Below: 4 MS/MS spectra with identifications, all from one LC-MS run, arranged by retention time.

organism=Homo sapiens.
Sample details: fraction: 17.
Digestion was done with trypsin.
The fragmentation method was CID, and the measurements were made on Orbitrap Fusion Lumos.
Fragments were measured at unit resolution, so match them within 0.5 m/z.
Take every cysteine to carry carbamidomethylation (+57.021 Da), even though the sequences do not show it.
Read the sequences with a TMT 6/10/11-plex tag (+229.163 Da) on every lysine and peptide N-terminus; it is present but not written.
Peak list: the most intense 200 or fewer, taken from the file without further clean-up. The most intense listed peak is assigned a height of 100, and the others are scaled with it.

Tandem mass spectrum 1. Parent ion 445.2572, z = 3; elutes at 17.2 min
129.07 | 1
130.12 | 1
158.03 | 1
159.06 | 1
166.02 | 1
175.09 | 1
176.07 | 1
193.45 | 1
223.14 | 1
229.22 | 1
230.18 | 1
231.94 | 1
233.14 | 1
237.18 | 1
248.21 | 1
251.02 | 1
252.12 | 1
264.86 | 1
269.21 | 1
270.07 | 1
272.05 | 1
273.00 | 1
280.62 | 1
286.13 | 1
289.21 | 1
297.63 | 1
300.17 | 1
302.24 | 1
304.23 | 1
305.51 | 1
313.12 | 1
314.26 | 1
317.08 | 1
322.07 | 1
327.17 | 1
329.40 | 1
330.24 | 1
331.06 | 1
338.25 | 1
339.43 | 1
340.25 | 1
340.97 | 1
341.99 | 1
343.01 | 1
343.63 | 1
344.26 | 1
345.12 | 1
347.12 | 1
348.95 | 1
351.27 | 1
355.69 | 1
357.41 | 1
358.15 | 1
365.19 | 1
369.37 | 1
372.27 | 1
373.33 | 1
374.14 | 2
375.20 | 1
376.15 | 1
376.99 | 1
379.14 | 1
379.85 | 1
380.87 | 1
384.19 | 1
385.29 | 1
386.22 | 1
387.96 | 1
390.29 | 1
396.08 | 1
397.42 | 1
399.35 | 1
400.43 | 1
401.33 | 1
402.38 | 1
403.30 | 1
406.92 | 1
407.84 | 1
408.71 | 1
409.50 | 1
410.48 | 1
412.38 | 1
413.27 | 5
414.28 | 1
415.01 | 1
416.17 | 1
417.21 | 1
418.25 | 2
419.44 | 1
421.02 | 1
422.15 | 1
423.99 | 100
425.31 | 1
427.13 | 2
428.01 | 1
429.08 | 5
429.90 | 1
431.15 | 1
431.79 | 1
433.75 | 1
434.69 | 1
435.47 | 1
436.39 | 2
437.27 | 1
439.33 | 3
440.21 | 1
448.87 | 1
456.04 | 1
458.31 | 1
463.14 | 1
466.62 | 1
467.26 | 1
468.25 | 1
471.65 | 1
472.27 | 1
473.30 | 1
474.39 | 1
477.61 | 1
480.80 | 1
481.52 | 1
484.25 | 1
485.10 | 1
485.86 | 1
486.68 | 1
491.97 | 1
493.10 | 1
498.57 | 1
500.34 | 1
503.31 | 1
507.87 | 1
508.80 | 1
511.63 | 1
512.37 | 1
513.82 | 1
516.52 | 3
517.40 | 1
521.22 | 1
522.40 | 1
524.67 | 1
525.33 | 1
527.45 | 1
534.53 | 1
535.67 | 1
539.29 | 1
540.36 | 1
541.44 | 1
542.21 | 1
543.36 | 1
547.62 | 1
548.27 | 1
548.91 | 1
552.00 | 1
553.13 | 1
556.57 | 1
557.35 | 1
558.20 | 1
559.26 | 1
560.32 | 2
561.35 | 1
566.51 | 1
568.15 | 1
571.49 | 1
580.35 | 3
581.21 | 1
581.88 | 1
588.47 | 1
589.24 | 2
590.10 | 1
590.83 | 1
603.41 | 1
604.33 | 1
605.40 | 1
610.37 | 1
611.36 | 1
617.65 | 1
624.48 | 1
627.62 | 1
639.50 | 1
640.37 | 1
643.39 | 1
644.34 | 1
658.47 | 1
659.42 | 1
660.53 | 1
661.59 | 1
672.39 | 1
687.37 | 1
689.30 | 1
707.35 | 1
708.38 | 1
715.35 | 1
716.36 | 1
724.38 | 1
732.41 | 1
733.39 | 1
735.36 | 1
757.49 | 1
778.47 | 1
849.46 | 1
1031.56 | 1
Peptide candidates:
1) RVAAM(+15.99)SVAQR (prob. 0.90)
Modified residues: oxidation on M5
Precursor mass error: -0.1 ppm
Observed mass: 1332.750 Da
Fragment assignments:
ion	m/z
p-H2O³⁺	439.33
b(8)²⁺	516.52
b(9)²⁺	580.35

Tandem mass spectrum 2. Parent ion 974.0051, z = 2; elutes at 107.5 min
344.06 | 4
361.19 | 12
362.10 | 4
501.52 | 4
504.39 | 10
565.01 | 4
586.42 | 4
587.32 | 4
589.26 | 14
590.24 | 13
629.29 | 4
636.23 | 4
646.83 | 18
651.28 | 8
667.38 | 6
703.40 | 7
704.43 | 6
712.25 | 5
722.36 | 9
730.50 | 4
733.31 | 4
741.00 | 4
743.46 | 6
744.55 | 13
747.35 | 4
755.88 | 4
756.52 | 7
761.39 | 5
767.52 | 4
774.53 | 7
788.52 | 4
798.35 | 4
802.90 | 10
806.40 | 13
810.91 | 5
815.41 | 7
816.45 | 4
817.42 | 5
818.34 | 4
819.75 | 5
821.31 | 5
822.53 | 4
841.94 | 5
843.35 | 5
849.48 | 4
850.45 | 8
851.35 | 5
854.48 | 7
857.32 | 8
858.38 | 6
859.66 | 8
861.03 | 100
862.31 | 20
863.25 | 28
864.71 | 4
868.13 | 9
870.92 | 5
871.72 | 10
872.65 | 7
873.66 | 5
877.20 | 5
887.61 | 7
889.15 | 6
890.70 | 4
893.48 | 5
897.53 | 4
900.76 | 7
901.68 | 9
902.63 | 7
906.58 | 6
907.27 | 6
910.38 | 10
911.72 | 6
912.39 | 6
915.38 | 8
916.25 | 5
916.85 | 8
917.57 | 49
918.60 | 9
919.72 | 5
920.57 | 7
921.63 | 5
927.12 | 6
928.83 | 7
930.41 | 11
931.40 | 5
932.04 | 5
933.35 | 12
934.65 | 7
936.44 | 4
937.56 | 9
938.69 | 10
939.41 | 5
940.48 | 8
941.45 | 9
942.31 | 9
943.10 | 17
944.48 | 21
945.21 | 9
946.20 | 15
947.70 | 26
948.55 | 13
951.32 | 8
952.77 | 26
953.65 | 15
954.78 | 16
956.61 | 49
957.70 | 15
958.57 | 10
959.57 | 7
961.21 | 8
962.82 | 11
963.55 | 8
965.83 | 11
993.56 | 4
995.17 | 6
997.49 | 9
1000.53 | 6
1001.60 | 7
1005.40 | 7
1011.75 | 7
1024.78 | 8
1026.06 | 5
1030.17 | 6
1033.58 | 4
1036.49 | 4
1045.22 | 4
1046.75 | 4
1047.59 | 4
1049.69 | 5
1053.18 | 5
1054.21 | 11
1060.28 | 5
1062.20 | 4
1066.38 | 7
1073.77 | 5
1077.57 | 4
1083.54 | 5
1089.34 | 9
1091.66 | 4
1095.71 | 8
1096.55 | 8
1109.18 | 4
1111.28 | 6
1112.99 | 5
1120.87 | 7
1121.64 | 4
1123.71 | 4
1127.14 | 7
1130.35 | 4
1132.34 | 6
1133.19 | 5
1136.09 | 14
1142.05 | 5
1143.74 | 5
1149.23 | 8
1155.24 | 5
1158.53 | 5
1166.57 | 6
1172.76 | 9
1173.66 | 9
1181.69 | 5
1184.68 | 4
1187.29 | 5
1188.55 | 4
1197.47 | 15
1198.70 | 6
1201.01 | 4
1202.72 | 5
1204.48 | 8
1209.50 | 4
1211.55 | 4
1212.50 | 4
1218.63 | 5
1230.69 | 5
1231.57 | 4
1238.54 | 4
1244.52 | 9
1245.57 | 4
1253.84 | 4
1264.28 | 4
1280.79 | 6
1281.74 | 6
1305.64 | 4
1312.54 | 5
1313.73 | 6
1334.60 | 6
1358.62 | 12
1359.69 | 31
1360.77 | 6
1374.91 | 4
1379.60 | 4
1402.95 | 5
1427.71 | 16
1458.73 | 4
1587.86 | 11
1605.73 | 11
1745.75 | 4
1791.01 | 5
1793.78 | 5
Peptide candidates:
1) LGTLEQEATADVEWR (prob. 0.90)
Modified residues: only the fixed ones
Precursor mass error: +0.4 ppm
Observed mass: 1945.996 Da
Fragment assignments:
ion	m/z
y(2)	361.19
a(4)	586.42
y(4)	589.26
b(5)	743.46
y(14)²⁺	802.90
b(6)-NH3	854.48
b(6)	871.72
b(6)+i	872.65
y(8)-NH3	930.41
y(8)-NH3+i	931.40
b(7)	1000.53
b(9)	1172.76
y(10)	1204.48
b(11)	1358.62

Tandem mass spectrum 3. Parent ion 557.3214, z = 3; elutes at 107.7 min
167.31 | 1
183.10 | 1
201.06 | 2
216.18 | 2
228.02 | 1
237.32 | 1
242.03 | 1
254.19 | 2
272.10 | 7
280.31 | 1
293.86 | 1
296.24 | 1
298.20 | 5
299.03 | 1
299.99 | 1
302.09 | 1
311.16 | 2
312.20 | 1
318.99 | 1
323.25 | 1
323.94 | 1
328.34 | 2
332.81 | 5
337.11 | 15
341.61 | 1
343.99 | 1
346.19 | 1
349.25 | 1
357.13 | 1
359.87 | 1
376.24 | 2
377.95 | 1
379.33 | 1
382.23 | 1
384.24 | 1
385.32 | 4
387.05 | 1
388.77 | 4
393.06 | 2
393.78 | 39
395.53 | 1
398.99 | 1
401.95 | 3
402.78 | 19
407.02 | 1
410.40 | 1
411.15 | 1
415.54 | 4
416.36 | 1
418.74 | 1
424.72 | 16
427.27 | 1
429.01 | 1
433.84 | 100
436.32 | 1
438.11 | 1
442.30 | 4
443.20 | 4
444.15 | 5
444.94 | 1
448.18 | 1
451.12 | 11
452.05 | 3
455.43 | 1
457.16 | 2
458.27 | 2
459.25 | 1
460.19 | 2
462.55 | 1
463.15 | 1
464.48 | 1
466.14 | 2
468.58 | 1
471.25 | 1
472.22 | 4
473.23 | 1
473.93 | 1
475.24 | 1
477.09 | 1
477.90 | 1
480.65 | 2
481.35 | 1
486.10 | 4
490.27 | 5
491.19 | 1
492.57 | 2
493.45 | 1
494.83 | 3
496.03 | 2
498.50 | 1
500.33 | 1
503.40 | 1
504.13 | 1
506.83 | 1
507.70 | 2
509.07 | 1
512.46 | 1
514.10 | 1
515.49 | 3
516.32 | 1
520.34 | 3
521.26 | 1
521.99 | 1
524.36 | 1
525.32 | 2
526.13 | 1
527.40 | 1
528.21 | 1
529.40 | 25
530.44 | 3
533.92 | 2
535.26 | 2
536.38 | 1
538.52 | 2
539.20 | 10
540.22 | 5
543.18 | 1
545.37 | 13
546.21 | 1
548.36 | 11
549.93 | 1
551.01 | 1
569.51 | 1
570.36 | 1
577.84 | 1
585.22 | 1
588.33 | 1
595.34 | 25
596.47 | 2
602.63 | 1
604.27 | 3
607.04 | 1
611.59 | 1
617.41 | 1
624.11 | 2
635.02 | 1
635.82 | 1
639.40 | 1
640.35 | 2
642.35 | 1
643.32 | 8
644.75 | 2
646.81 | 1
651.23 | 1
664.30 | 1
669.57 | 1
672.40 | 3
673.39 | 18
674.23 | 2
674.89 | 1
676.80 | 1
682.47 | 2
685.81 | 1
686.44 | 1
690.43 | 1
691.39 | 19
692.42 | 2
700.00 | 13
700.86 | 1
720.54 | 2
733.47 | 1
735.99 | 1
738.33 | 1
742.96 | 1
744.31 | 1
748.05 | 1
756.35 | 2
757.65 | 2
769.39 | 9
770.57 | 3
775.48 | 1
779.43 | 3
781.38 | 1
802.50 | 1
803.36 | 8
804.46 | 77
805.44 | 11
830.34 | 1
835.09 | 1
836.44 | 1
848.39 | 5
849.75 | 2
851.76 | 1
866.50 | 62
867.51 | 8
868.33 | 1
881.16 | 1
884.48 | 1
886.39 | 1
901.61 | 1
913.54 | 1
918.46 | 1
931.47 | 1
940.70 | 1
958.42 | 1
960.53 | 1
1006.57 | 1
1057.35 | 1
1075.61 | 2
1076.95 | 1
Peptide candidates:
1) GVSMSLPSSPLLPR (prob. 0.99)
Modified residues: only the fixed ones
Precursor mass error: -0.7 ppm
Observed mass: 1668.942 Da
Fragment assignments:
ion	m/z
y(2)	272.10
y(5)²⁺	298.20
b(6)²⁺	402.78
y(8)-H2O²⁺	424.72
y(8)²⁺	433.84
b(7)²⁺	451.12
y(9)²⁺	490.27
b(8)²⁺	494.83
b(9)-H2O²⁺	529.40
y(10)²⁺	533.92
y(5)	595.34
y(5)+i	596.47
b(4)	604.27
b(5)-H2O	673.39
b(5)-H2O+i	674.23
y(6)	682.47
b(5)	691.39
b(12)²⁺	700.00
y(7)	769.39
y(7)+i	770.57
b(6)	804.46
b(6)+i	805.44
y(8)	866.50
y(8)+i	867.51

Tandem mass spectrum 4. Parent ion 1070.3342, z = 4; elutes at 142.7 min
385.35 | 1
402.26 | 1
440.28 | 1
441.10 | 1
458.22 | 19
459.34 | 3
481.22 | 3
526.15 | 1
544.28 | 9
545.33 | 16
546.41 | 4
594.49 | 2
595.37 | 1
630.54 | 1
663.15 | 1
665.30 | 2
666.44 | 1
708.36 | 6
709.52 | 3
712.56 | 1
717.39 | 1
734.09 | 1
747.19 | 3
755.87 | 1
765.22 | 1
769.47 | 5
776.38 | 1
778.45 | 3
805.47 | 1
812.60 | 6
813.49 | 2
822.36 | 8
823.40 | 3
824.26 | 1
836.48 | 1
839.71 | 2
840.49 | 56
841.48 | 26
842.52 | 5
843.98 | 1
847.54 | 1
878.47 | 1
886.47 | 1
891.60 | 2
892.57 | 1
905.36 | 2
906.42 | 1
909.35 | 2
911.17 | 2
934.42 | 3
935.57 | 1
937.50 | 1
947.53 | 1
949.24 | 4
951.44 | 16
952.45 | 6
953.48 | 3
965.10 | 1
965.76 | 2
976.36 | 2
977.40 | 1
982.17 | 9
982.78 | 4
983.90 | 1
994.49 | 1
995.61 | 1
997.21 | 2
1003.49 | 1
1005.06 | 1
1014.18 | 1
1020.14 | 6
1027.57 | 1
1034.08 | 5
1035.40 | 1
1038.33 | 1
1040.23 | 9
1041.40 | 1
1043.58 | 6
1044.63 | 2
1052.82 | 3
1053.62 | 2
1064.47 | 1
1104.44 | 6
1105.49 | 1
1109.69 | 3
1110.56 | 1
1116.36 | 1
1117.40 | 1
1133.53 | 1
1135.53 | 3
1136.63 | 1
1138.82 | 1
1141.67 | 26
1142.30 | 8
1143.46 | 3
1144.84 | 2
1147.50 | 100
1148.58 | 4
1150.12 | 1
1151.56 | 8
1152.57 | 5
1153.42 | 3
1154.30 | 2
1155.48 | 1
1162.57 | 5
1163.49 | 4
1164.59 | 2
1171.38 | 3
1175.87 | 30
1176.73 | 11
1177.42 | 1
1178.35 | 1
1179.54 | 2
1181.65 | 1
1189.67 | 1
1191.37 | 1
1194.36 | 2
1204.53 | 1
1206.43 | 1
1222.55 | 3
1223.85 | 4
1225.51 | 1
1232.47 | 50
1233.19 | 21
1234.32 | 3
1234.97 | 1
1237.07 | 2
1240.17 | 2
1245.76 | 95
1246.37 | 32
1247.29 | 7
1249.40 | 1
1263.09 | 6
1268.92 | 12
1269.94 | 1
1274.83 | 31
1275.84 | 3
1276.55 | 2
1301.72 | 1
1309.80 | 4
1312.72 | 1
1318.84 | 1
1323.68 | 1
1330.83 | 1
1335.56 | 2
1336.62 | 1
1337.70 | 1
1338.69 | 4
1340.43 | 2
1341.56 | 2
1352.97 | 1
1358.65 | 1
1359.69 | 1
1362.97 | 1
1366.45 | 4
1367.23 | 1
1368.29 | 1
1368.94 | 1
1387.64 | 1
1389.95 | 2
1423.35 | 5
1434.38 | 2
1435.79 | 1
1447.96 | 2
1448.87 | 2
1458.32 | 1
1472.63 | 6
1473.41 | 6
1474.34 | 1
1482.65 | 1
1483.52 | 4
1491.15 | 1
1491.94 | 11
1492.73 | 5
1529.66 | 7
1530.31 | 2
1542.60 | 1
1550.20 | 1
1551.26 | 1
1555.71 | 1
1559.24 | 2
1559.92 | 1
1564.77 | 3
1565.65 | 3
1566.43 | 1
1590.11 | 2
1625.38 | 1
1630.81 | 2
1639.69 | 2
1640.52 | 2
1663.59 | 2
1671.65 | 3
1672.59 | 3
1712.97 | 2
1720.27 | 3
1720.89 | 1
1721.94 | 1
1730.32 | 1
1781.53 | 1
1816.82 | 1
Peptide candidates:
1) ATAAPAGAPPQPQDLEFTKLPNGLVIASLENYSPVSR (prob. 0.99)
Modified residues: only the fixed ones
Precursor mass error: -0.6 ppm
Observed mass: 4277.308 Da
Fragment assignments:
ion	m/z
y(4)	458.22
y(4)+i	459.34
b(4)	544.28
y(5)	545.33
y(5)+i	546.41
y(6)	708.36
y(6)+i	709.52
b(7)	769.47
y(7)	822.36
y(7)+i	823.40
b(8)	840.49
b(8)+i	841.48
y(8)-NH3	934.42
y(8)-NH3+i	935.57
y(8)	951.44
y(8)+i	952.45
y(10)	1151.56
y(10)+i	1152.57
b(11)	1162.57
b(11)+i	1163.49
b(19)²⁺	1175.87
y(20)²⁺	1194.36
y(11)	1222.55
b(20)²⁺	1232.47
y(33)³⁺	1245.76